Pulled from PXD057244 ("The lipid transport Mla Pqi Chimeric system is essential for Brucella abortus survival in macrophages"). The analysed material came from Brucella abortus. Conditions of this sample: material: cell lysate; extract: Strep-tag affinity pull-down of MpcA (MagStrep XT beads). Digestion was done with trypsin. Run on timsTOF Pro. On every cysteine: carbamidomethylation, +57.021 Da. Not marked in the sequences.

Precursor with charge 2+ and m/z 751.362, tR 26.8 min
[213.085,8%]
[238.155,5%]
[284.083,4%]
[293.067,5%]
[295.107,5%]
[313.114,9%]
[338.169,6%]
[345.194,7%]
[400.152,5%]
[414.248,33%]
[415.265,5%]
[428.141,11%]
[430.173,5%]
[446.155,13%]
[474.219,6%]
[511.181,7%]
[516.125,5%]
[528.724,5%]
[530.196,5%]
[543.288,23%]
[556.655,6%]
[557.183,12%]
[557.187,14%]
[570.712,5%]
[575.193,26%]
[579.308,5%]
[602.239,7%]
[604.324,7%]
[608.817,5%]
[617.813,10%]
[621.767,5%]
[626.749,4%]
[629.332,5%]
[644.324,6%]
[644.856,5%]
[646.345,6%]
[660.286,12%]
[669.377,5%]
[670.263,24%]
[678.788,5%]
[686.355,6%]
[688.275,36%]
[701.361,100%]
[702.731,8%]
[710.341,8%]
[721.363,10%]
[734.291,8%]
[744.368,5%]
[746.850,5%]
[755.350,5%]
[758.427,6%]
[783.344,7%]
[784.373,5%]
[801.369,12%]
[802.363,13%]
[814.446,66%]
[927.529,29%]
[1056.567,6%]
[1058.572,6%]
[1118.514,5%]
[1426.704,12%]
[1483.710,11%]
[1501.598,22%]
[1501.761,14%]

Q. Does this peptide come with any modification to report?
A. The answer is yes: deamidation on N1.

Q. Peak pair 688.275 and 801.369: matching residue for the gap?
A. Here the gap is 113.094, a match for leucine or isoleucine (L/I) with its residue mass of 113.084.

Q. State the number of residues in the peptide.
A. 15 residues.

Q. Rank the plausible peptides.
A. N(deam)GDGTEILGTEPAAR [very high]

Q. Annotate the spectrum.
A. 414.248 y4, 428.141 b5-H2O, 446.155 b5, 543.288 y5, 557.183 b6-H2O, 575.193 b6, 579.308 y11++, 644.324 y6, 660.286 a7, 670.263 b7-H2O, 688.275 b7, 701.361 y7, 783.344 b8-H2O, 801.369 b8, 814.446 y8, 927.529 y9, 1056.567 y10

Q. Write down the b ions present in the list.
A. b5, b6, b7 and b8.

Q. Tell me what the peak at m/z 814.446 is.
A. That peak, m/z 814.446, is y8: the last 8 residues (LGTEPAAR), charge 1+.

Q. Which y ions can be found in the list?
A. y4, y5, y6, y7, y8, y9, y10 and y11.

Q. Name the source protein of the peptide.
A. Heme transporter BhuA (bhuA, Q576D7), residues 215 to 229.